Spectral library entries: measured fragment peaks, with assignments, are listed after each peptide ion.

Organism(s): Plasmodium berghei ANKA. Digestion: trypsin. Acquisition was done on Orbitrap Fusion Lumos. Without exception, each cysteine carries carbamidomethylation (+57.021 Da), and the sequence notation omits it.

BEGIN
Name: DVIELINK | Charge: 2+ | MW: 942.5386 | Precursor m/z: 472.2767
m_z 95.067, intensity 2
m_z 95.085, intensity 2
m_z 97.065, intensity 4
m_z 108.470, intensity 2
m_z 109.065, intensity 3
m_z 111.233, intensity 2
m_z 115.630, intensity 2
m_z 119.659, intensity 2
m_z 120.081, intensity 4
m_z 122.378, intensity 2
m_z 123.081, intensity 5
m_z 127.087, intensity 5
m_z 129.102, intensity 8, annotation y1-H2O
m_z 133.086, intensity 2
m_z 142.967, intensity 3
m_z 147.113, intensity 6, annotation y1
m_z 149.097, intensity 3
m_z 169.098, intensity 6
m_z 170.277, intensity 3
m_z 178.213, intensity 4
m_z 182.661, intensity 3
m_z 187.108, intensity 100, annotation a2
m_z 187.145, intensity 4
m_z 189.993, intensity 4
m_z 199.182, intensity 5
m_z 215.103, intensity 27, annotation b2
m_z 215.140, intensity 7, annotation internal IE-CO
m_z 226.120, intensity 4
m_z 240.044, intensity 5
m_z 243.135, intensity 26, annotation internal IE
m_z 244.042, intensity 3
m_z 244.129, intensity 7, annotation y2-NH3
m_z 248.160, intensity 4
m_z 252.045, intensity 4
m_z 254.025, intensity 4
m_z 261.009, intensity 4
m_z 261.157, intensity 28, annotation y2
m_z 268.040, intensity 3
m_z 274.015, intensity 6
m_z 280.041, intensity 4
m_z 281.892, intensity 4
m_z 294.057, intensity 12
m_z 312.031, intensity 4
m_z 312.067, intensity 7
m_z 314.046, intensity 6
m_z 328.061, intensity 4
m_z 328.188, intensity 6, annotation b3
m_z 333.985, intensity 6
m_z 345.985, intensity 10
m_z 352.099, intensity 9
m_z 356.220, intensity 22, annotation internal IEL
m_z 374.242, intensity 12, annotation y3
m_z 469.306, intensity 5, annotation internal IELI
m_z 487.327, intensity 17, annotation y4
m_z 529.919, intensity 4
m_z 535.298, intensity 3
m_z 539.286, intensity 7
m_z 608.914, intensity 3
m_z 616.370, intensity 29, annotation y5
m_z 686.358, intensity 8
m_z 729.455, intensity 38, annotation y6
END
Conf.: almost certain, 99%

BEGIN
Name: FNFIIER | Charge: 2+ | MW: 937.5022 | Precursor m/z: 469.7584
m_z 95.049, intensity 4
m_z 95.344, intensity 4
m_z 97.065, intensity 5
m_z 104.046, intensity 5
m_z 109.875, intensity 4
m_z 111.970, intensity 5
m_z 119.827, intensity 4
m_z 120.081, intensity 100, annotation immonium F
m_z 123.081, intensity 22
m_z 125.676, intensity 4
m_z 131.092, intensity 5
m_z 133.127, intensity 5
m_z 138.431, intensity 5
m_z 143.815, intensity 5
m_z 167.071, intensity 5
m_z 175.119, intensity 26, annotation y1
m_z 176.443, intensity 6
m_z 178.227, intensity 14
m_z 181.085, intensity 7
m_z 194.250, intensity 6
m_z 217.097, intensity 25
m_z 233.165, intensity 12
m_z 234.125, intensity 9, annotation a2
m_z 245.093, intensity 18, annotation b2-NH3
m_z 257.120, intensity 6
m_z 262.120, intensity 36, annotation b2
m_z 276.790, intensity 6
m_z 299.018, intensity 6
m_z 304.163, intensity 9, annotation y2
m_z 364.166, intensity 9
m_z 393.156, intensity 7
m_z 393.188, intensity 11
m_z 396.086, intensity 8
m_z 400.222, intensity 8, annotation y3-NH3
m_z 405.882, intensity 6
m_z 409.191, intensity 9, annotation b3
m_z 417.247, intensity 50, annotation y3
m_z 430.391, intensity 7
m_z 477.252, intensity 12
m_z 530.331, intensity 38, annotation y4
m_z 565.796, intensity 8
m_z 666.960, intensity 8
m_z 677.401, intensity 64, annotation y5
m_z 774.418, intensity 10, annotation y6-NH3
m_z 791.444, intensity 22, annotation y6
m_z 849.206, intensity 7
m_z 854.210, intensity 7
END
Conf.: almost certain, 99%

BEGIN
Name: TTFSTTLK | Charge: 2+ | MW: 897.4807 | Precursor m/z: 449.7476
m_z 96.267, intensity 4
m_z 98.984, intensity 6
m_z 101.461, intensity 5
m_z 110.071, intensity 15
m_z 112.076, intensity 8
m_z 118.803, intensity 5
m_z 120.015, intensity 4
m_z 120.081, intensity 42, annotation immonium F
m_z 121.733, intensity 6
m_z 129.102, intensity 24, annotation y1-H2O
m_z 130.082, intensity 7
m_z 130.086, intensity 73, annotation y1-NH3
m_z 136.076, intensity 20
m_z 144.959, intensity 6
m_z 147.113, intensity 36, annotation y1
m_z 150.026, intensity 6
m_z 157.098, intensity 32
m_z 175.108, intensity 65, annotation a2
m_z 178.214, intensity 15
m_z 185.092, intensity 22, annotation b2-H2O
m_z 185.165, intensity 22
m_z 185.173, intensity 6
m_z 198.393, intensity 7
m_z 199.852, intensity 7
m_z 203.103, intensity 38, annotation b2
m_z 221.129, intensity 13
m_z 225.566, intensity 8
m_z 260.197, intensity 10, annotation y2
m_z 272.124, intensity 11
m_z 305.967, intensity 7
m_z 329.083, intensity 8
m_z 360.031, intensity 8
m_z 361.028, intensity 26
m_z 363.025, intensity 38
m_z 372.781, intensity 10
m_z 418.731, intensity 16
m_z 419.194, intensity 9, annotation b4-H2O
m_z 431.087, intensity 8
m_z 467.841, intensity 22
m_z 549.326, intensity 51, annotation y5
m_z 575.799, intensity 8
m_z 696.395, intensity 100, annotation y6
m_z 771.558, intensity 9
m_z 797.445, intensity 16, annotation y7
END
Conf.: almost certain, 99%

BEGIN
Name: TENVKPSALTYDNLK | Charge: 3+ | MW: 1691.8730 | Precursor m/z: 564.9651
m_z 140.071, intensity 13
m_z 167.056, intensity 10
m_z 168.066, intensity 13
m_z 175.289, intensity 11
m_z 178.226, intensity 47
m_z 185.092, intensity 15, annotation internal PS
m_z 186.088, intensity 23
m_z 186.124, intensity 29, annotation internal NV-CO
m_z 190.924, intensity 10
m_z 203.103, intensity 89, annotation a2
m_z 203.954, intensity 11
m_z 214.119, intensity 14, annotation internal NV
m_z 231.098, intensity 54, annotation b2
m_z 237.125, intensity 12
m_z 310.105, intensity 12
m_z 314.394, intensity 12
m_z 339.436, intensity 13
m_z 345.228, intensity 12
m_z 384.225, intensity 15, annotation internal KPSA
m_z 393.141, intensity 16, annotation internal YDN
m_z 489.268, intensity 30, annotation y4
m_z 577.837, intensity 13
m_z 624.808, intensity 20
m_z 625.347, intensity 32, annotation y11++
m_z 652.333, intensity 59, annotation y5
m_z 697.842, intensity 19
m_z 718.392, intensity 13
m_z 753.379, intensity 65, annotation y6
m_z 827.429, intensity 23, annotation b8
m_z 933.745, intensity 13
m_z 1121.585, intensity 100, annotation y10
m_z 1201.515, intensity 14
m_z 1414.805, intensity 14
m_z 1697.351, intensity 13
END
Conf.: almost certain, 99%